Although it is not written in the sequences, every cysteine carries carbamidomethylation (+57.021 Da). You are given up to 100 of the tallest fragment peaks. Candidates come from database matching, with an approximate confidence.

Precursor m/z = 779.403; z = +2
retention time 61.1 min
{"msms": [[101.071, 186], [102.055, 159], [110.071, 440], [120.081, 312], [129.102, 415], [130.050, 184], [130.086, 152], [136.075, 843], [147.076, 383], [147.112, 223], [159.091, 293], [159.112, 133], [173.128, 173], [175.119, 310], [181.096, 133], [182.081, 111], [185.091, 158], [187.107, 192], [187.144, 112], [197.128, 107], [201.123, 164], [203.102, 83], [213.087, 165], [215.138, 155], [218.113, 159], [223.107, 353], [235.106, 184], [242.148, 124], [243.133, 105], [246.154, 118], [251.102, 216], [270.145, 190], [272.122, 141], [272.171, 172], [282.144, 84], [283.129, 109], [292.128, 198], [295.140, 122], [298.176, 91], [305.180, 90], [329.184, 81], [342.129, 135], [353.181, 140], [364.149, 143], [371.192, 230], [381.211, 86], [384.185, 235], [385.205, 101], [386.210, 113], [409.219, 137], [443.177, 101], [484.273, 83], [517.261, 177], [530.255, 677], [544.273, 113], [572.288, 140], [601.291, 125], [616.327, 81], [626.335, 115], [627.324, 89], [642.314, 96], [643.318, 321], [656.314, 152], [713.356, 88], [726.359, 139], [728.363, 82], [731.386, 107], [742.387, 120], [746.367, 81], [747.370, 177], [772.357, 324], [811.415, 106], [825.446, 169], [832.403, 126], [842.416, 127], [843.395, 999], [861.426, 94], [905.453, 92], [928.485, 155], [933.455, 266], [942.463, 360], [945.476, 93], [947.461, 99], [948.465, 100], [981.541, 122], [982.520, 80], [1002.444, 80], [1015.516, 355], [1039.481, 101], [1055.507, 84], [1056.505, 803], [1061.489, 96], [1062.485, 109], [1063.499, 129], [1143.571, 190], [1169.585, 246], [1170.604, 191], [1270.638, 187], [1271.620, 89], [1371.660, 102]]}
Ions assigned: y(1) +R at 175.119, y(2) +A at 246.154, y(3) +Y at 409.219, y(5) +AY at 643.318, y(6) +Q(deam) at 772.357, y(7) +A at 843.395, y(8) +V at 942.463, y(9) +N at 1056.505, y(10) +L at 1169.585, y(11) +T at 1270.638, b(2) +VS at 187.107, b(6) at 616.327, y(9)-NH3 at 1039.481, b(3)-H2O at 270.145, b(4)-H2O at 371.192, b(5)-H2O at 484.273, a(2) at 159.112, AQ(deam)A internal at 272.122, Q(deam)AY internal at 364.149, imm Y at 136.075
Best hit: VSTTLNVAQ(deam)AYYAR (prob. 99%)
Formula: C69H108N18O23; Theoretical neutral mass: 1556.7835 Da; Backbone bonds with an ion: 11 of 13; Residues whose order the peaks leave open: V1-S2, A10-Y11

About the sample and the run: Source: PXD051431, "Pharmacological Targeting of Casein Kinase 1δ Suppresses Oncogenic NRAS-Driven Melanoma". The biological source of the sample is Homo sapiens. Sample details: material: cells; treatment: bait: FLAG-S-USP46; extract: tandem affinity purification (anti-FLAG then S-protein). Digestion: trypsin. Mass spectrometer: Q Exactive. Fragmentation method: HCD.